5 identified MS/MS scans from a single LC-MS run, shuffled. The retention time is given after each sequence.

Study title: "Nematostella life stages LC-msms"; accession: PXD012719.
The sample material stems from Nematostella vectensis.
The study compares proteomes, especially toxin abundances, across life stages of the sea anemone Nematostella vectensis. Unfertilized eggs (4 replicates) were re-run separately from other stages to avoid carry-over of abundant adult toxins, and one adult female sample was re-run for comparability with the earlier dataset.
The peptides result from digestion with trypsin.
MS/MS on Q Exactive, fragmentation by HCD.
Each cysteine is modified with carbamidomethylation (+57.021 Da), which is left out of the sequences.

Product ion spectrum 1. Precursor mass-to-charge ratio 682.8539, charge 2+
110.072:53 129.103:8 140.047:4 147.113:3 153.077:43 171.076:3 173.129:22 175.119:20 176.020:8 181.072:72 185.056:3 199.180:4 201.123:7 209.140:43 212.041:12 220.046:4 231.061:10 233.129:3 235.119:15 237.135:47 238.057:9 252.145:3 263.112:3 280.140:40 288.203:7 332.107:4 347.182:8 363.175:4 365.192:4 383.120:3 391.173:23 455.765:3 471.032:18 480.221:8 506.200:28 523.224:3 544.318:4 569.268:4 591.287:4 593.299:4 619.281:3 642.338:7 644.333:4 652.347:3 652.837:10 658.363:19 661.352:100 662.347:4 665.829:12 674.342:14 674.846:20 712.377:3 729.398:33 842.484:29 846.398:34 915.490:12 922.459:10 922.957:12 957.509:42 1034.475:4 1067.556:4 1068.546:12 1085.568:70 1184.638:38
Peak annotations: 181.072 is b1+, 1085.568 is y9+, 110.072 is imm H, 153.077 is a1+, 957.509 is y8+, 280.140 is b2+, 1184.638 is y10+, 729.398 is y6+, 842.484 is y7+, 506.200 is b4-NH3+, 391.173 is b3-NH3+, 674.846 is p-NH3++ isotope, 175.119 is y1+, 658.363 is y5+, 674.342 is p-NH3++, 1068.546 is y9-NH3+, 288.203 is y2+, 544.318 is y4+, 1067.556 is y9-H2O+, 523.224 is b4+, 619.281 is b5-NH3+, 712.377 is y6-NH3+, 252.145 is a2+
Best candidate: [Carbamyl]-HVQDLANQQIR
Match probability: 85%
Alternative assignments: nothing close
RT: 60.9 min

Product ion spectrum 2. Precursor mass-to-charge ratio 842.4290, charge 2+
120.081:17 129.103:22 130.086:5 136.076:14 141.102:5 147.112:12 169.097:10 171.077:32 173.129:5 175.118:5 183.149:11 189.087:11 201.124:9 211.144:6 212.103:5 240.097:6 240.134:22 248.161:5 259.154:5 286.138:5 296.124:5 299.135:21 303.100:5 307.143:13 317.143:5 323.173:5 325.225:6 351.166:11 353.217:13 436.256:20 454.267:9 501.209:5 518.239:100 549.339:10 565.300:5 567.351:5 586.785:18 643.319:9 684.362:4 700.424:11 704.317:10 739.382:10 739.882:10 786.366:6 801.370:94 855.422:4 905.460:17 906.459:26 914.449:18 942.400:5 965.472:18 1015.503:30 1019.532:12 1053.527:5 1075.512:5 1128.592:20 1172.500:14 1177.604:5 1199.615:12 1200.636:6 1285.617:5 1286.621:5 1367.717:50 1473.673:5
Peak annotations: 518.239 is y4+, 801.370 is y6+, 1367.717 is y12+, 171.077 is b2-H2O+, 1015.503 is y8+, 240.134 is int. PAA, 129.103 is y1-H2O+, 299.135 is b3-H2O+, 1128.592 is y9+, 914.449 is y7+, 353.217 is int. PAAL, 307.143 is y2+, 1199.615 is y10+, 147.112 is y1+, 183.149 is int. LP-CO, 189.087 is b2+, 739.882 is y13-NH3++, 704.317 is y5+, 169.097 is int. PA, 739.382 is y13-H2O++, 454.267 is int. PAALT, 211.144 is int. LP, 141.102 is int. PA-CO, 567.351 is int. PAALTL, 501.209 is y4-NH3+, 212.103 is int. PN, 317.143 is b3+, 130.086 is y1-NH3+, 684.362 is y12++
Best candidate: STQPAALTLPWPNCK
Match probability: 99%
Alternative assignments: nothing close
RT: 97.1 min

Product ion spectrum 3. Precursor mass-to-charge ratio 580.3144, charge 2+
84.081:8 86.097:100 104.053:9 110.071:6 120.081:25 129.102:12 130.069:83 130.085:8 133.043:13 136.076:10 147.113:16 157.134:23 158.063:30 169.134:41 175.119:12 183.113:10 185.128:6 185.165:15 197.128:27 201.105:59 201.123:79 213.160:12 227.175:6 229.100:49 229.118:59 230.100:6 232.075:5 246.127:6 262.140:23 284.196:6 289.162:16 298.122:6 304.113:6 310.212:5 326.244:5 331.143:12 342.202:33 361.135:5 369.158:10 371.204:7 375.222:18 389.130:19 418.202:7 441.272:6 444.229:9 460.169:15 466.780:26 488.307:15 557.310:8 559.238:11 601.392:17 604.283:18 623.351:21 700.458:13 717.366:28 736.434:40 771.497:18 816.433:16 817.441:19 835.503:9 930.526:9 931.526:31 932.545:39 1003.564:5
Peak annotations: 86.097 is imm L/I, 130.069 is a1+, 201.123 is int. LD-CO, 229.118 is int. LD, 201.105 is a2+, 229.100 is b2+, 342.202 is int. LLD, 931.526 is y8+, 158.063 is b1+, 262.140 is y2+, 389.130 is b3+, 771.497 is y7+, 375.222 is y3+, 601.392 is y5+, 147.113 is y1+, 488.307 is y4+, 460.169 is b4+, 185.165 is int. VL-CO, 133.043 is imm C(cam), 700.458 is y6+, 213.160 is int. VL, 129.102 is y1-H2O+, 331.143 is int. CAV, 559.238 is b5+, 444.229 is int. CAVL, 104.053 is imm M, 130.085 is y1-NH3+, 84.081 is imm K-NH3, 230.100 is b2+ isotope, 227.175 is int. LL, 284.196 is int. AVL, 361.135 is a3+, 326.244 is int. VLL, 232.075 is int. AC
Best candidate: [Delta:H(2)C(2)]-MACAVLLLDK
Match probability: 90%
Alternative assignments: nothing close
RT: 119.4 min

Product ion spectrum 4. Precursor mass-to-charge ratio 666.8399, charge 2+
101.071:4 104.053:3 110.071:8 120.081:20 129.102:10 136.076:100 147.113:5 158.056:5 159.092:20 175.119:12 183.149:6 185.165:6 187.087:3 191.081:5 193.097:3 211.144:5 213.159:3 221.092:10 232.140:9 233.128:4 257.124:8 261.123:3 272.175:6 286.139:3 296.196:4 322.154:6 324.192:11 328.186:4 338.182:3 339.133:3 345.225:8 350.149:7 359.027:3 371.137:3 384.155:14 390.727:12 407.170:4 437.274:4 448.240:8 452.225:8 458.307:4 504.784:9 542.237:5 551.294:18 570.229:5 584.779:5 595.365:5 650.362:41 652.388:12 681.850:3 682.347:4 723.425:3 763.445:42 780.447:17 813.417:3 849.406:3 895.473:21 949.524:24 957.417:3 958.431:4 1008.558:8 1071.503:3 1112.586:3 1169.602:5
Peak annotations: 136.076 is imm Y, 763.445 is y6+, 650.362 is y5+, 949.524 is y7+, 159.092 is imm W, 551.294 is y4+, 384.155 is b3+, 175.119 is y1+, 221.092 is b2+, 452.225 is y3+, 350.149 is int. YW, 322.154 is int. YW-CO, 185.165 is int. IV-CO, 570.229 is b4+, 542.237 is a4+, 1169.602 is y9+, 407.170 is int. GYW, 193.097 is a2+, 213.159 is int. IV, 1112.586 is y8+, 338.182 is y2+
Best candidate: YGYWIVVNYR
Match probability: 99%
Alternative assignments: nothing close
RT: 105.4 min

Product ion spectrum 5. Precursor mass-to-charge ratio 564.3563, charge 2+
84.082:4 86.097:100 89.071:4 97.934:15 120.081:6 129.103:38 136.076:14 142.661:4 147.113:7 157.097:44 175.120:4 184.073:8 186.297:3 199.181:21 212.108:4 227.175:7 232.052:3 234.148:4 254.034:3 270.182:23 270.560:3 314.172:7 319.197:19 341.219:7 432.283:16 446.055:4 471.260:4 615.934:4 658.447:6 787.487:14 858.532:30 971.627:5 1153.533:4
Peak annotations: 86.097 is imm L/I, 157.097 is b1+, 129.103 is a1+, 858.532 is y8+, 270.182 is b2+, 199.181 is int. LL-CO, 319.197 is y3+, 432.283 is y4+, 787.487 is y7+, 341.219 is b3+, 227.175 is int. LL, 147.113 is y1+, 314.172 is int. IAE, 658.447 is y6+, 971.627 is y9+, 84.082 is imm K-NH3
Best candidate: [Carbamyl]-LIAELLLTAK
Match probability: 90%
Alternative assignments: nothing close
RT: 171.8 min